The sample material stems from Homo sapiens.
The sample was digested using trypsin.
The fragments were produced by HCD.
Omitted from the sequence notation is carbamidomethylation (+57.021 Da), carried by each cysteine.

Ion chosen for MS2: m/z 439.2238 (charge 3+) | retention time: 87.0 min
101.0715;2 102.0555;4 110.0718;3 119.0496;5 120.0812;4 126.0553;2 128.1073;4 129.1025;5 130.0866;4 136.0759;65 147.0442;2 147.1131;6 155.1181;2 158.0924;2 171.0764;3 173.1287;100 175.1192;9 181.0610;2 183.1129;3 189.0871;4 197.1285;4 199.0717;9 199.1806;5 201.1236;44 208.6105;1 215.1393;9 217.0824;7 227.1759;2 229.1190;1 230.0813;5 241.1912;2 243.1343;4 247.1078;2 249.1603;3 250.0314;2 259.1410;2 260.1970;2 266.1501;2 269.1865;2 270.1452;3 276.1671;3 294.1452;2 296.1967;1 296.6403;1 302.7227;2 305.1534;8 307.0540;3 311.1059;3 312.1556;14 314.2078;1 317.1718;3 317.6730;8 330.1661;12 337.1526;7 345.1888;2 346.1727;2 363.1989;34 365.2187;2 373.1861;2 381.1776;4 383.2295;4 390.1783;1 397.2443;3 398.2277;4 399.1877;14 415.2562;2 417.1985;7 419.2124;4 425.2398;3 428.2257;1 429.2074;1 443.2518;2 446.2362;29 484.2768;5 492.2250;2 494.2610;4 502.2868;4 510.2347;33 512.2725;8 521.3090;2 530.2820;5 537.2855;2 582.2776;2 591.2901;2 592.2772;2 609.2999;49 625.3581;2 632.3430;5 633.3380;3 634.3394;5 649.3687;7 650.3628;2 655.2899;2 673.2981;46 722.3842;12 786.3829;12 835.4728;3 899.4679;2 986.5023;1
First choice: SLESLIYM[Oxidation]STR
Chance of being right: 0.99
Elemental formula: C56H94N14O20S | Mass error: +0.5 ppm | Share of listed intensity explained: 79% | Backbone bonds with an ion: 9 of 10 | Source protein: Sciellin (SCEL, O95171) | Location: 289-299 | Protein's organism: Homo sapiens
Fragment annotation: 175.1192 y1 +R, 276.1671 y2 +T, 363.1989 y3 +S, 510.2347 y4 +M[Oxidation], 673.2981 y5 +Y, 337.1526 y5^2+, 786.3829 y6 +I, 899.4679 y7 +L, 986.5023 y8 +S, 201.1236 b2 +SL, 330.1661 b3 +E, 417.1985 b4 +S, 530.2820 b5 +L, 158.0924 y1-NH3, 259.1410 y2-NH3, 345.1888 y3-H2O, 346.1727 y3-NH3, 446.2362 y4-CH4SO, 492.2250 y4-H2O, 247.1078 y4-NH3^2+, 609.2999 y5-CH4SO, 655.2899 y5-H2O, 305.1534 y5-CH4SO^2+, 722.3842 y6-CH4SO, 835.4728 y7-CH4SO, 183.1129 b2-H2O, 312.1556 b3-H2O, 399.1877 b4-H2O, 512.2725 b5-H2O, 625.3581 b6-H2O, 173.1287 a2, 502.2868 a5, 171.0764 ST-H2O internal, 189.0871 ST internal, 199.0717 ES-H2O internal, 199.1806 LI-CO internal, 215.1393 LE-CO internal, 217.0824 ES internal, 227.1759 LI internal, 243.1343 LE internal, 296.1967 SLI-H2O internal, 311.1059 YM[Oxidation] internal, 314.2078 SLI internal, 443.2518 LESL internal, 102.0555 imm E, 136.0759 imm Y